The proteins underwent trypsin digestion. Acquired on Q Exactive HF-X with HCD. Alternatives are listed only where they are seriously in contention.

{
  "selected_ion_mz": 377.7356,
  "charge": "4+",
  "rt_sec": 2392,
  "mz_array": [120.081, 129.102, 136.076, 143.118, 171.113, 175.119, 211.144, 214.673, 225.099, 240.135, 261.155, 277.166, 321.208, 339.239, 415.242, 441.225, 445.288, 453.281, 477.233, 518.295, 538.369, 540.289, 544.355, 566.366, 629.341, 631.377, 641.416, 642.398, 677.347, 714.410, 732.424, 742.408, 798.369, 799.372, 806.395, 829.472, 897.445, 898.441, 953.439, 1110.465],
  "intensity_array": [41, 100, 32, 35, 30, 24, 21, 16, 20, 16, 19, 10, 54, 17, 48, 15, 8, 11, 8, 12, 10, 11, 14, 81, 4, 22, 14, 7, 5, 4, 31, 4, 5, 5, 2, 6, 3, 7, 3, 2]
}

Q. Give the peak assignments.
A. 261.155: y2 +NK; 518.295: y4 +EK; 631.377: y5 +L; 732.424: y6 +T; 829.472: y7 +P; 415.242: y7 2+; 277.166: y7 3+; 453.281: b5; 566.366: b6 +L; 129.102: y1-H2O; 714.410: y6-H2O; 538.369: a6; 339.239: int. LKP

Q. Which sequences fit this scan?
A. GGLKPLIPTLEKNK 0.99

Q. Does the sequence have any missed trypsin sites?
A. 1, on the C-terminal side of K12.